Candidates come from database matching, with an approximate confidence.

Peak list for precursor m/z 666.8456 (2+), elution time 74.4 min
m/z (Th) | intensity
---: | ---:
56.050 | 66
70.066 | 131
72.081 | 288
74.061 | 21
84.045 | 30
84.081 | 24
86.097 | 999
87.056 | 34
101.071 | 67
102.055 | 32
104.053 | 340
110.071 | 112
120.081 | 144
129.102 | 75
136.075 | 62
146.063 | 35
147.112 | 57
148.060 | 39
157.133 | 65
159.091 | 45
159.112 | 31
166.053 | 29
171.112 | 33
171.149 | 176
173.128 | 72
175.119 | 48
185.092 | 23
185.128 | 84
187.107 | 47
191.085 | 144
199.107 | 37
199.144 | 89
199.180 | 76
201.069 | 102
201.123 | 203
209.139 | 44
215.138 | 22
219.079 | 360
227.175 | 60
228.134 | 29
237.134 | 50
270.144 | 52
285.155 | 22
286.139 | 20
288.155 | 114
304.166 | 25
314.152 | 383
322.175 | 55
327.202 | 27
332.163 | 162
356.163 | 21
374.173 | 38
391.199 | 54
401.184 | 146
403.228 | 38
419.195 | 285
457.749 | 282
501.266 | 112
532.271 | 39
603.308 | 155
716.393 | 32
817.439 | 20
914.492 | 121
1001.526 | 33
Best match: MSISPTIAEVER
Confidence: 99%
Chemical formula: C56H97N15O20S; Theoretical neutral mass: 1331.6755 Da; Precursor mass error: +0.9 ppm; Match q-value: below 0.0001; Organism: Cryptococcus neoformans; Precursor neutral mass: 1331.677 Da; Residues whose order the peaks leave open: M1-S2, V10-E11
Ion assignments:
70.07,imm(P)
72.08,imm(V)
74.06,imm(T)
84.05,imm(E-18)
86.10,imm(L/I)
102.06,imm(E)
104.05,imm(M)
157.13,internal-IA-28
171.11,internal-PT-28
173.13,internal-SI-28
175.12,y1
185.09,internal-SP
185.13,internal-IA
191.09,a2
199.11,internal-PT
201.07,b2-18
201.12,internal-SI
215.14,internal-TI
219.08,b2
270.14,internal-SIS-18
286.14,internal-SPT
288.16,internal-SIS
314.15,b3-18
332.16,b3
391.20,a4
401.18,b4-18
403.23,y3
419.20,b4
457.75,y8^2+
501.27,y9^2+
532.27,y4
603.31,y5
716.39,y6
817.44,y7
914.49,y8
1001.53,y9

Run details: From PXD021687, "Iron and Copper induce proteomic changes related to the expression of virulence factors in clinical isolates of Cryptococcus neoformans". The sample originates from Cryptococcus neoformans VNI. Experimental condition: strain: clinical isolate 2807 (VNI); material: cytoplasmic protein extract of yeast cells; medium: minimal medium. Digest: trypsin. Spectra from Q Exactive HF.